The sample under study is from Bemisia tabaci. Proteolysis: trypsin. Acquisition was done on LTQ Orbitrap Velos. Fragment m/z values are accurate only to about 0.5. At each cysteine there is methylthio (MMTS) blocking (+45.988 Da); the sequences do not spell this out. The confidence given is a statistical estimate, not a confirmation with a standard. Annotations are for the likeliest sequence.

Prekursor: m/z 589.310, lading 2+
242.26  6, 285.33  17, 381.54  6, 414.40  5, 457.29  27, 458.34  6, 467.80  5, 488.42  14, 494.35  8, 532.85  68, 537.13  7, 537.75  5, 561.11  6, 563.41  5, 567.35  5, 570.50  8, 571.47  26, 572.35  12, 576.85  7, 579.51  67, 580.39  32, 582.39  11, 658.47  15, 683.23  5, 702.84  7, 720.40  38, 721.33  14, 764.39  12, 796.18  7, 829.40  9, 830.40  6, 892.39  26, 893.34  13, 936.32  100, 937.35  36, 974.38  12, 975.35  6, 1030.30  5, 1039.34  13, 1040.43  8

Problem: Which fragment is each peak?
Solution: 764.39 is y7, 936.32 is y9 +GD, 532.85 is y10++ +K, 242.26 is b2 +IK, 414.40 is b4 +GD, 563.41 is b5 +C, 974.38 is b9, 937.35 is y9 13C, 975.35 is b9 13C

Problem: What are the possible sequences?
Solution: IKGDCLNAIGK
Est. probability: 99%